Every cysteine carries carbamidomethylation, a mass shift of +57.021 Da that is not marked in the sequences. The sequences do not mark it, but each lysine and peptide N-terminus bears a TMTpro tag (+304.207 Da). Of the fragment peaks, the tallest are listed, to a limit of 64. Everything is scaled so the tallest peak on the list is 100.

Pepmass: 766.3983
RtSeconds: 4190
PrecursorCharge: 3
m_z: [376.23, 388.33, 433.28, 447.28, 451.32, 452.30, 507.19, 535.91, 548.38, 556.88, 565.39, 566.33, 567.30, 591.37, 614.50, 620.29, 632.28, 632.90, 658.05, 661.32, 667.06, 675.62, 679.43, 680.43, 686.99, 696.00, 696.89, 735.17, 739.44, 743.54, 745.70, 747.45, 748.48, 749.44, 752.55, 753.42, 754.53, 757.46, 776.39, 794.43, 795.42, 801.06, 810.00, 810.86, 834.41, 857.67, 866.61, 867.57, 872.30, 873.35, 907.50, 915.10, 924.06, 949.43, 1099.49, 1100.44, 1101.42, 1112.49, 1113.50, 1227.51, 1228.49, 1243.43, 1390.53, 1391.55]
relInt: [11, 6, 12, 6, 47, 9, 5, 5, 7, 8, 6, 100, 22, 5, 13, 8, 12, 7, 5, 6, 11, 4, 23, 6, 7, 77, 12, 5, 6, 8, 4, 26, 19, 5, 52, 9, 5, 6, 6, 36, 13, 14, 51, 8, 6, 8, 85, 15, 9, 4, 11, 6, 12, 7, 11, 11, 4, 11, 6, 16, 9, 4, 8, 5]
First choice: AAGSGVSDYDYLDLDK
Estimated confidence: confident, 99%
PTMs: only the fixed ones
Calculated mass: 2296.1720 Da
Explained intensity: 77%
Backbone bonds with an ion: 13 of 15
Taxon: Homo sapiens
Measured neutral mass: 2296.173 Da
Residues whose order the peaks leave open: G3-S4, G5-V6
Identified fragments:
- 376.23: b_1
- 433.28: y_1-H2O
- 447.28: b_2
- 451.32: y_1
- 452.30: y_1 iso1
- 535.91: y_6(2+)
- 556.88: b_9(2+)
- 566.33: y_2
- 567.30: y_2 iso1
- 591.37: b_4
- 614.50: b_10(2+)
- 661.32: y_3-H2O
- 679.43: y_3
- 680.43: y_3 iso1
- 686.99: b_11-H2O(2+)
- 696.00: b_11(2+)
- 743.54: b_12-H2O(2+)
- 747.45: b_6
- 752.55: b_12(2+)
- 794.43: y_4
- 795.42: y_4 iso1
- 801.06: b_13-H2O(2+)
- 810.00: b_13(2+)
- 834.41: b_7
- 866.61: b_14(2+)
- 907.50: y_5
- 915.10: b_15-H2O(2+)
- 924.06: b_15(2+)
- 949.43: b_8
- 1112.49: b_9
- 1113.50: b_9 iso1
- 1227.51: b_10
- 1228.49: b_10 iso1
- 1390.53: b_11
- 1391.55: b_11 iso1

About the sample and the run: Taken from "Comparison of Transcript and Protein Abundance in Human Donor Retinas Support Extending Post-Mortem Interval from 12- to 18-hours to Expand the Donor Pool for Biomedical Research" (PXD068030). Sample: Homo sapiens. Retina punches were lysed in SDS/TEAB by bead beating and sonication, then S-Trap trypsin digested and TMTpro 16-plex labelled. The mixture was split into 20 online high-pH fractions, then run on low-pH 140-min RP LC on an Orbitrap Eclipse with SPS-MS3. Sample conditions: material: retina (macular punch inferior to fovea); mixed in multiplex: post-mortem interval 12 h and 18 h, 7 donors; fraction: high pH fraction 22% acetonitrile. The protease used was trypsin. The fragmentation method was CID, and the measurements were made on Orbitrap Eclipse. MS2 resolution: low (0.5 m/z tolerance).